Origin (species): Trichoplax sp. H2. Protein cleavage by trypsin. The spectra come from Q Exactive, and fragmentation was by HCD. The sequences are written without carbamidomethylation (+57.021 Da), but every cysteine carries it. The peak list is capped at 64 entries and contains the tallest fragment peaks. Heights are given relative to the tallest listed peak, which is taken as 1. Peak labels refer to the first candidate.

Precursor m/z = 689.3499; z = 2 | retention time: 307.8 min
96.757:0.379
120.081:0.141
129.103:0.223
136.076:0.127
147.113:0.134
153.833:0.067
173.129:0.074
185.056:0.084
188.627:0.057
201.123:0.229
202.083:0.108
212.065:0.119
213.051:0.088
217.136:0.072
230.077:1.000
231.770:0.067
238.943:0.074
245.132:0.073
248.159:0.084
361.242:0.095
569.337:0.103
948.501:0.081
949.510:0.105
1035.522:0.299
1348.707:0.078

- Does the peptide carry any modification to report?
  The answer is no.

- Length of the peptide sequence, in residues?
  Length: 12 residues.

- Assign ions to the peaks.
  129.103 y1-H2O; 147.113 y1; 173.129 int(LS-CO); 201.123 int(LS); 202.083 a2; 212.065 b2-H2O; 213.051 b2-NH3; 217.136 int(IM-CO); 230.077 b2; 245.132 int(IM); 248.159 y2; 361.242 y3; 948.501 y8; 1035.522 y9

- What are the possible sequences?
  #1 DNLSDDIMLLTK (prob. 99%)